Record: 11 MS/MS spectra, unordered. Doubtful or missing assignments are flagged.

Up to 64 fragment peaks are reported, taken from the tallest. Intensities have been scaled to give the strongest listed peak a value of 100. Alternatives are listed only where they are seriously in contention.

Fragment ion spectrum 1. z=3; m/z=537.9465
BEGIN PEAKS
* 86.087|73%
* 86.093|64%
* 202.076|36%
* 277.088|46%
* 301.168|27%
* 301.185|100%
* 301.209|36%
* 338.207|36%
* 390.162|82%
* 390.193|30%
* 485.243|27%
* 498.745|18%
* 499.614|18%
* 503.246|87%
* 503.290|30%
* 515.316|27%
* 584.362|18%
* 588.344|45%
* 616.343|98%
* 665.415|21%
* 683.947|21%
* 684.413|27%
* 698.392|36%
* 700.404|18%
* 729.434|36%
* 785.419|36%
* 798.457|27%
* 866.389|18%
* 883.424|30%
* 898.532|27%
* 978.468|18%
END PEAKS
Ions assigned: 301.185 = y3, 515.316 = y5, 498.745 = y9++, 277.088 = b2, 390.162 = b3, 503.246 = b4, 616.343 = b5, 729.434 = b6, 698.392 = y7-H3PO4, 785.419 = y8-H3PO4, 978.468 = y9-H2O, 485.243 = b4-H2O, 798.457 = b7-H2O, 588.344 = a5
Interpretation: M(ox)ELLLLSNS(ph)TLPGK, probability 0.85 or M(ox)ELLLLS(ph)NSTLPGK, probability 0.05 or M(ox)ELLLLSNST(ph)LPGK, probability 0.05
Too few site-determining ions to place the modification firmly.

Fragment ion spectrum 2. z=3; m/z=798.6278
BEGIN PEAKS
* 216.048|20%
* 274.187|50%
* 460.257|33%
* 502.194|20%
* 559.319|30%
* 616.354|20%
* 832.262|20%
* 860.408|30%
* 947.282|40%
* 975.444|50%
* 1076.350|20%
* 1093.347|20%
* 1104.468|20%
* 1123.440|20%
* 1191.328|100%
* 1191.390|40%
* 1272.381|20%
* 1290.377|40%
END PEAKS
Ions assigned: 274.187 = y2, 460.257 = y4, 559.319 = y5, 860.408 = y8, 975.444 = y9, 1104.468 = y10, 502.194 = b4, 832.262 = b6, 947.282 = b7, 1191.328 = b9, 1272.381 = b10-H2O
Interpretation: RDDDS(ph)YDEDVEDDEGVGEVR, probability 0.65 or RDDDSY(ph)DEDVEDDEGVGEVR, probability 0.20
Too few site-determining ions to place the modification firmly.

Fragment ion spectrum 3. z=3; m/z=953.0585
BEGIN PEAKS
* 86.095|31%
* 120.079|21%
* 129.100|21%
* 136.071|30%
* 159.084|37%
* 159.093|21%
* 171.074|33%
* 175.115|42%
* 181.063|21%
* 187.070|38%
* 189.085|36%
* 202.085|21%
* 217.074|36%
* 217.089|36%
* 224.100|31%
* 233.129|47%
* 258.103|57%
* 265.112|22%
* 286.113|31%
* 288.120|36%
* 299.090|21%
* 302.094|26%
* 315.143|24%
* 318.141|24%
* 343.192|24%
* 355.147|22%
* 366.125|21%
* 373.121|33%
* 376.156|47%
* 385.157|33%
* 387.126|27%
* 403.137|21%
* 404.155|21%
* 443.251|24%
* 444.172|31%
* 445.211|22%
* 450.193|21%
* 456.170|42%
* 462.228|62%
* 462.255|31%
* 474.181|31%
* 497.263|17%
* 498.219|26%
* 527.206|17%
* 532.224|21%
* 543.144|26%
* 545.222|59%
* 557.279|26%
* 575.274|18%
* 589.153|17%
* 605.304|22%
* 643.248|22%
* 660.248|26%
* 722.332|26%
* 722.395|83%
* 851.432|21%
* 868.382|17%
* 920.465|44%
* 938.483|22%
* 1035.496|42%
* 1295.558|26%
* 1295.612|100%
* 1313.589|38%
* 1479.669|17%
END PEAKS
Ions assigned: 462.228 = y4, 722.395 = y6, 851.432 = y7, 288.120 = b3, 474.181 = b5, 545.222 = b6, 660.248 = b7, 445.211 = y4-NH3, 920.465 = y8-H3PO4, 1295.612 = y11-H3PO4, 456.170 = b5-H2O, 527.206 = b6-H2O, 189.085 = a2, 373.121 = int C(cam)DP, 443.251 = int DLIT, 86.095 = imm. L/I, 120.079 = imm. F
Interpretation: TDADAADLITSDC(cam)DPYDS(ph)EFITGER, probability 0.80 or TDADAADLITS(ph)DC(cam)DPYDSEFITGER, probability 0.05
Too few site-determining ions to place the modification firmly.

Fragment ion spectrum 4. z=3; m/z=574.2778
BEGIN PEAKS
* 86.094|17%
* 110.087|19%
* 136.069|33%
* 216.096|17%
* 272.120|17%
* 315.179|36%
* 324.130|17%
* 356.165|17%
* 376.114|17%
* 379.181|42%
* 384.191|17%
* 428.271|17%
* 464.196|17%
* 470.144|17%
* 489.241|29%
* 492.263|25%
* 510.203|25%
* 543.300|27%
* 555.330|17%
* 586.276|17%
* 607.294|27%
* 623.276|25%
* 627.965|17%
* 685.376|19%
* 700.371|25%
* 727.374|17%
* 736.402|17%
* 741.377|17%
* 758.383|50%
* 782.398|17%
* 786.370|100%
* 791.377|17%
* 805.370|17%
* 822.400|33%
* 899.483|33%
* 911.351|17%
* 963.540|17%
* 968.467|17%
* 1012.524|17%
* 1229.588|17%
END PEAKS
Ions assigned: 379.181 = y3, 492.263 = y4, 607.294 = y5, 822.400 = y7, 510.203 = b5, 623.276 = b6, 315.179 = y3-CH4SO, 758.383 = y7-CH4SO, 805.370 = y7-NH3, 968.467 = b9-H2O, 86.094 = imm. L/I
Interpretation: DAADHIYLSQDLGM(ox)R, probability 0.90

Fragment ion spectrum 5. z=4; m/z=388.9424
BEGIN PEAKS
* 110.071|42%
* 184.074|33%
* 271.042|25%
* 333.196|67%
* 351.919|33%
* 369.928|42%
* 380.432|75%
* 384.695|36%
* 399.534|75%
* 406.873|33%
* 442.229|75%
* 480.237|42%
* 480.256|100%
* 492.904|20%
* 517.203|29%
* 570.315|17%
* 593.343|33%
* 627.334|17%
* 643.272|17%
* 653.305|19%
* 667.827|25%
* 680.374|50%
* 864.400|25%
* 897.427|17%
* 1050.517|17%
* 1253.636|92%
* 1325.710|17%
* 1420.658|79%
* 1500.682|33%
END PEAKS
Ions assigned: 333.196 = y2, 480.256 = y3, 593.343 = y4, 680.374 = y5, 399.534 = y10+++, 1253.636 = y11, 442.229 = y12+++, 480.237 = y13+++, 110.071 = imm. H
Interpretation: NNAGGHANHSLFWK, probability 0.99

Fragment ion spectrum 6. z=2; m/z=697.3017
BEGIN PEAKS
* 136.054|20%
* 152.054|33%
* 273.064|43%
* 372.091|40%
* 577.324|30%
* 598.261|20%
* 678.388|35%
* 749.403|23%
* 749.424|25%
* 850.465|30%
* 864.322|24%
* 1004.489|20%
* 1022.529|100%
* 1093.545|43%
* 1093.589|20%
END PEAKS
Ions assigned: 577.324 = y5, 749.403 = y7, 850.465 = y8, 1093.545 = y11, 372.091 = b3, 1004.489 = y10-H2O, 273.064 = a2
Interpretation: GY(ph)AGDTATTSEIK, probability 0.90

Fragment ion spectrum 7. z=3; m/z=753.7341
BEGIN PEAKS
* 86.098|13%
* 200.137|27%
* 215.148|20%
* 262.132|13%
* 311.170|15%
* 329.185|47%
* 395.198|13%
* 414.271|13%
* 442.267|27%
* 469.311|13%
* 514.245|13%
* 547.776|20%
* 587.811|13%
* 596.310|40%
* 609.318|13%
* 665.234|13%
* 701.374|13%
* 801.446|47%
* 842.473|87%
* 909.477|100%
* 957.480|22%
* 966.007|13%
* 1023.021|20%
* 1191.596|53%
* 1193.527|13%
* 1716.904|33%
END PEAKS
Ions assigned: 1716.904 = y16, 909.477 = y17++, 966.007 = y18++, 329.185 = b3, 442.267 = b4, 311.170 = b3-H2O, 86.098 = imm. L/I
Interpretation: QLSLTGHYAGVTAGQLWTLSR, probability 0.60

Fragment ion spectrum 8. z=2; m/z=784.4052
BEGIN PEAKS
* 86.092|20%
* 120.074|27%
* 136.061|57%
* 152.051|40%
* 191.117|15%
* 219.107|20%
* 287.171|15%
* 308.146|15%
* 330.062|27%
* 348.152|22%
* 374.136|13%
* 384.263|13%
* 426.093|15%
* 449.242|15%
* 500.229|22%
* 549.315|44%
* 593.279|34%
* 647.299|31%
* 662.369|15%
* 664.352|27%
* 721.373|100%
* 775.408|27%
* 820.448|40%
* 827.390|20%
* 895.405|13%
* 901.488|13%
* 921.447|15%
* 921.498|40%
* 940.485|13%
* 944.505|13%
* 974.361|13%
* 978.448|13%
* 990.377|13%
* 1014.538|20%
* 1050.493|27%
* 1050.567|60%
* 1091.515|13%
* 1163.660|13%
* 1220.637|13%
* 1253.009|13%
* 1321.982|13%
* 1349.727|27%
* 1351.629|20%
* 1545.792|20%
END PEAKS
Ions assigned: 549.315 = y4, 664.352 = y5, 721.373 = y6, 1220.637 = y11, 348.152 = b3, 647.299 = b6, 191.117 = a2
Interpretation: FAEGLETVGDNFLR, probability 0.90

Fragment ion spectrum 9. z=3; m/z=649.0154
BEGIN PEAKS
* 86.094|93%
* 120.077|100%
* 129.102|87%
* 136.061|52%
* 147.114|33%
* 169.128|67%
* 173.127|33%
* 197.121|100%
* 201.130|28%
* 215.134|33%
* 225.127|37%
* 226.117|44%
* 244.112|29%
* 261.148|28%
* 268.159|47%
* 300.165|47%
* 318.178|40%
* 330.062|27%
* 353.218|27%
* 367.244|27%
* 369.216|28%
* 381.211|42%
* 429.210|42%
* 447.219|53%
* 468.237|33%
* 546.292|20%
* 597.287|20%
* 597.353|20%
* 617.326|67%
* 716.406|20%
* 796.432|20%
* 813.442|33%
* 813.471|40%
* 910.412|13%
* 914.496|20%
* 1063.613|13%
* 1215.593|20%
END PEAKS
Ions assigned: 147.114 = y1, 318.178 = y3, 447.219 = y4, 546.292 = y5, 617.326 = y6, 716.406 = y7, 813.442 = y8, 914.496 = y9, 129.102 = y1-H2O, 429.210 = y4-H2O, 300.165 = y6-H2O++, 796.432 = y8-NH3, 1215.593 = y12-H2O, 225.127 = b2-H2O, 381.211 = b4-H2O, 468.237 = b5-H2O, 369.216 = int TPVA, 86.094 = imm. L/I
Interpretation: ELGVSIIDGFTPVAVEGNK, probability 0.90

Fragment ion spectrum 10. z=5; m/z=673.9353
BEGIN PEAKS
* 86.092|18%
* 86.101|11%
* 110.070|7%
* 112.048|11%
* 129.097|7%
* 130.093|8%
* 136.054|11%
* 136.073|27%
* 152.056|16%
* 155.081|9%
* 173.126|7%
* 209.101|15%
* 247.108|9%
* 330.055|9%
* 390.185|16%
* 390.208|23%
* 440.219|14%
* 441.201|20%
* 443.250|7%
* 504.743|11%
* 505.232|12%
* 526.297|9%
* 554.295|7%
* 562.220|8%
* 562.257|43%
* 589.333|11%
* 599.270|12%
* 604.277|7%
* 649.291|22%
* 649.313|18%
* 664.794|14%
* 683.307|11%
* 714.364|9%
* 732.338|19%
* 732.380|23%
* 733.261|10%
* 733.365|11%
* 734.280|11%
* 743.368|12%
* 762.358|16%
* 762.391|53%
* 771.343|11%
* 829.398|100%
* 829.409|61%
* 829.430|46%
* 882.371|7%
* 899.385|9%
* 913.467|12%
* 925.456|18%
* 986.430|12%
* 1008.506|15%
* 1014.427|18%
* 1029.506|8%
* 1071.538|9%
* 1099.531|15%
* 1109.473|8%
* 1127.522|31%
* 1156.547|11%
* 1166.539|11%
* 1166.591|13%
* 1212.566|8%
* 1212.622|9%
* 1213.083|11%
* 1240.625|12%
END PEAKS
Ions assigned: 505.232 = y5, 562.257 = y6, 732.338 = y8, 829.409 = y9, 913.467 = y18++, 209.101 = b2, 649.291 = b6, 762.391 = b7, 925.456 = b8, 649.313 = b12++, 1212.566 = b22++, 504.743 = b9-H2O++, 1166.539 = b11-H2O, 762.358 = b14-NH3++, 440.219 = int PGLGD, 441.201 = int PDVE, 110.070 = imm. H, 136.073 = imm. Y
Interpretation: AHPDVELYTASIDQGLNEHGYIIPGLGDAGDK, probability 0.90

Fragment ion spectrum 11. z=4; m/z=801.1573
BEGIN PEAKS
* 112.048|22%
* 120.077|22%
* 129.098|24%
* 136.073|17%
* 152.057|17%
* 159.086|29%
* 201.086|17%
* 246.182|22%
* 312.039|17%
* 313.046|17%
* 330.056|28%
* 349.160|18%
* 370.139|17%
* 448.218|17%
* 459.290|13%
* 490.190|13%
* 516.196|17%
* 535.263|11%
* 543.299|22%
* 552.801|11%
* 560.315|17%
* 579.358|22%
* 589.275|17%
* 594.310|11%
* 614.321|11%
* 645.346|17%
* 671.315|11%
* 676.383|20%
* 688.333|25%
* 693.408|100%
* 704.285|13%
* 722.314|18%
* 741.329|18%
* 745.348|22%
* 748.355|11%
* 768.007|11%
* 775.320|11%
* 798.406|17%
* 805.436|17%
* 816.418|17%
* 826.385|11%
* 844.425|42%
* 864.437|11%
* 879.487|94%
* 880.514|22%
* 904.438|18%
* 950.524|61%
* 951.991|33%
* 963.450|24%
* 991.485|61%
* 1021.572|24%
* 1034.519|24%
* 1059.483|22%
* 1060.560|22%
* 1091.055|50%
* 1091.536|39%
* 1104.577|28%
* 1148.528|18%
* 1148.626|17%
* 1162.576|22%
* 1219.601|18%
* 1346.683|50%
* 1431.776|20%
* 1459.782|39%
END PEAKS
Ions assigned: 246.182 = y2, 579.358 = y5, 693.408 = y6, 879.487 = y7, 950.524 = y8, 1021.572 = y9, 745.348 = b7, 844.425 = b8, 991.485 = b9, 1104.577 = b10, 552.801 = b10++, 645.346 = b12++, 1346.683 = b13, 1459.782 = b14, 951.991 = b18++, 1091.055 = b20++, 676.383 = y6-NH3, 1431.776 = a14
Interpretation: SASDIRDVFINAGIKGEEYDAAWNSFVVK, probability 0.90

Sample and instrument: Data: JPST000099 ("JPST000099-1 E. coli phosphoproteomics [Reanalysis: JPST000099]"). The sample was prepared from Escherichia coli. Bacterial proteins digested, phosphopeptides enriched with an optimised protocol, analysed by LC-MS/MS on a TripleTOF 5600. The enzyme used for digestion was trypsin. Measurements were performed with TripleTOF 5600 as the instrument.